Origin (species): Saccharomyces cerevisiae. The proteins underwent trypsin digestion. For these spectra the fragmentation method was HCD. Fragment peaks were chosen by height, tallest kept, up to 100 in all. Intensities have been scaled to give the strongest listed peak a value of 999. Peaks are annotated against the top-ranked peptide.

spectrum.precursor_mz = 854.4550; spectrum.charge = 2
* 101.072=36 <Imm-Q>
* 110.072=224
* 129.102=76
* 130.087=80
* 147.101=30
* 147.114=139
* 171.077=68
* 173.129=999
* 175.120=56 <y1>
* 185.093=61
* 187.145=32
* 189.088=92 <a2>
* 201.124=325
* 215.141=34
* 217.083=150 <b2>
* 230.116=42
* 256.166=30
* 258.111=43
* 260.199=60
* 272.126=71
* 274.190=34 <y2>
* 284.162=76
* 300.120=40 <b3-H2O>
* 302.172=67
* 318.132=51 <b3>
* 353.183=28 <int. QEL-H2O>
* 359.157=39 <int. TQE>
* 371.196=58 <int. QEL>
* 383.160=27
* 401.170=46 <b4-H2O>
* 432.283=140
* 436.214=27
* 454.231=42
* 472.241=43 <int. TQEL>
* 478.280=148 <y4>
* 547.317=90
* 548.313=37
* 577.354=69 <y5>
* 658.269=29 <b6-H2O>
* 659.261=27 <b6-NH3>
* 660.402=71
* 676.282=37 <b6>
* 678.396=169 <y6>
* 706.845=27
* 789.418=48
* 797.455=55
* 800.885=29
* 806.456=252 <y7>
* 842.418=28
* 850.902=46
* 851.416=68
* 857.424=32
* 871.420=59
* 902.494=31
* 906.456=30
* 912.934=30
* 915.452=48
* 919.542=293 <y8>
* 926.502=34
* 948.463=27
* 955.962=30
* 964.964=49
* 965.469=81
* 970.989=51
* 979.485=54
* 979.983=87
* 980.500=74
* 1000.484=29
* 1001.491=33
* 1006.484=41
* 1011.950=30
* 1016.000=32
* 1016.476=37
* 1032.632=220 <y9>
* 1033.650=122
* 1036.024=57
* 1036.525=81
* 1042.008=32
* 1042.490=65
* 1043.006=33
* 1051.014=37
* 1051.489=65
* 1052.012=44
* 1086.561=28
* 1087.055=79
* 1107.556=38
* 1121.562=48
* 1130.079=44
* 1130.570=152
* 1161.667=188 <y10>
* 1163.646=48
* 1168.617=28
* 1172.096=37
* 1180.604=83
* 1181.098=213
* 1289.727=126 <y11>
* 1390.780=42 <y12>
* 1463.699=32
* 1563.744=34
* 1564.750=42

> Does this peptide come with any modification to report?
No, none.

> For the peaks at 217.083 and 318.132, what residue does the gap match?
Gap 101.049: threonine (T), residue mass 101.048.

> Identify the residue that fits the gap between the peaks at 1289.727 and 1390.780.
A gap of 101.053 fits threonine (T), residue mass 101.048.

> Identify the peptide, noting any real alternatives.
SETTQELLQTVGFVR (99%)

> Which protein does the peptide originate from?
Probable proline--tRNA ligase, mitochondrial (AIM10, P39965), residues 26 to 40.